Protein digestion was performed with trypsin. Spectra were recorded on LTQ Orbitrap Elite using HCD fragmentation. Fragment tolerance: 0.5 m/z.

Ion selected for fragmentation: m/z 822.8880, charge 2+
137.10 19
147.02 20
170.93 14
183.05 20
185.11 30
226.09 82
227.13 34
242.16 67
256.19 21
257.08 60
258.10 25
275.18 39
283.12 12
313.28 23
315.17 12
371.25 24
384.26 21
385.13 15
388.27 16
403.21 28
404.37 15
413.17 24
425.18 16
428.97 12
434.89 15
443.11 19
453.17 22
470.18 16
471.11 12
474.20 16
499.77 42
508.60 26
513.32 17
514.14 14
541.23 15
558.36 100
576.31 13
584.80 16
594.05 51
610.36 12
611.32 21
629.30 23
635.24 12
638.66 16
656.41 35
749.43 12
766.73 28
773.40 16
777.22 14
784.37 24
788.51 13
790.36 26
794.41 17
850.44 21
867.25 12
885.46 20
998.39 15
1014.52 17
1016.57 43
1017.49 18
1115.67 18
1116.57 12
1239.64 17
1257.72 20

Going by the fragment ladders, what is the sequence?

The precursor at m/z 822.8880, charge 2+, has a neutral mass of 1643.761 Da.

For the y series, read from the C-terminus and start from water plus a proton (19.018):
y ion 147.02: +128.00 = a gap that could be K/Q, or A + G
y ion 275.18: +128.16 = K/Q
y ion 388.27: +113.09 = L/I
y ion 629.30: +241.03 = a gap that could be K/Q + L/I
Taking the last y ion from MH+ leaves 1015.47 = residues left unassigned

b ions read from the N-terminal end; the starting point is a proton (1.007):
b ion 470.18: +469.17 = residues left unassigned
b ion 656.41: +186.23 = W
b ion 784.37: +127.96 = K/Q
b ion 885.46: +101.09 = T
b ion 1016.57: +131.11 = M
b ion 1115.67: +99.10 = V
b ion 1257.72: +142.05 = maybe A + A

What the steps support is [gap 469.17]W(K/Q)TMV[gap 142.05]L(K/Q)[gap 128.00]; they leave the rest open. Mass does not tell L from I, so L stands for either.

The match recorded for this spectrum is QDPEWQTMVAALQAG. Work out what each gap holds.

QDPE accounts for the 469.17 gap (calc. 469.181).
AA accounts for the 142.05 gap (calc. 142.074).
AG accounts for the 128.00 gap (calc. 128.059).
Whole peptide: calculated 1643.761 Da, measured 1643.761.

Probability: 99%
Labelled peaks: 147.02 y2, 275.18 y3, 388.27 y4, 629.30 y7, 470.18 b4, 656.41 b5, 784.37 b6, 885.46 b7, 1016.57 b8, 1115.67 b9, 1257.72 b11, 257.08 y3-H2O, 371.25 y4-NH3, 513.32 y6-NH3, 226.09 b2-H2O, 453.17 b4-NH3, 998.39 b8-H2O, 1239.64 b11-H2O, 313.28 a3, 1017.49 b8 iso1, 1116.57 b9 iso1